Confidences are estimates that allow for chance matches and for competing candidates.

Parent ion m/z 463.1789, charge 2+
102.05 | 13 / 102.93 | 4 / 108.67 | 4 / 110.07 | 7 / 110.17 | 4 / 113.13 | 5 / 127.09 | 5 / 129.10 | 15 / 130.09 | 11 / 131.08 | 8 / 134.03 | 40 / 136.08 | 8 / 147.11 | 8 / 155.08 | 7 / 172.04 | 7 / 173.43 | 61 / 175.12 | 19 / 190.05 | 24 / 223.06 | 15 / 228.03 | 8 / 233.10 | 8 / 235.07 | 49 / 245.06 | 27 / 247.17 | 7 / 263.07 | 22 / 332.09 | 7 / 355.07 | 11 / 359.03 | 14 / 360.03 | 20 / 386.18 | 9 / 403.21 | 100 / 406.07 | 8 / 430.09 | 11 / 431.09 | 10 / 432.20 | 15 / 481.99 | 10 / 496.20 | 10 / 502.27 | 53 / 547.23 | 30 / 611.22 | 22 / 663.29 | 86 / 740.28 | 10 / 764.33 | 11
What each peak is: 175.12 (y1 +R); 403.21 (y4 +GNG); 502.27 (y5 +V); 663.29 (y6 +C[Carboxymethyl]); 764.33 (y7 +T); 263.07 (b2 +C[Carboxymethyl]T); 245.06 (b2-H2O); 406.07 (b3-H2O); 134.03 (a1); 235.07 (a2)
Sequence: C[Carboxymethyl]TC[Carboxymethyl]VGNGR
Posterior probability: 0.99
Runners-up: none found
Modifications: carboxymethylation on C1 and carboxymethylation on C3
Elemental formula: C33H56N12O15S2
Theoretical neutral mass: 924.3430 Da
Precursor error: +0.3 ppm
Organism: Mus musculus
Order not shown by the fragments: G5-G7

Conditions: Biological source: Mus musculus. EV proteins from 200 ml conditioned medium; 20 µg in-gel stacking, DTT reduction, alkylation, trypsin; C18 nanoLC 3 h gradient; Orbitrap Fusion DDA, MS1 120k, HCD 15k, top speed. Digest: trypsin. Instrument: Orbitrap Fusion.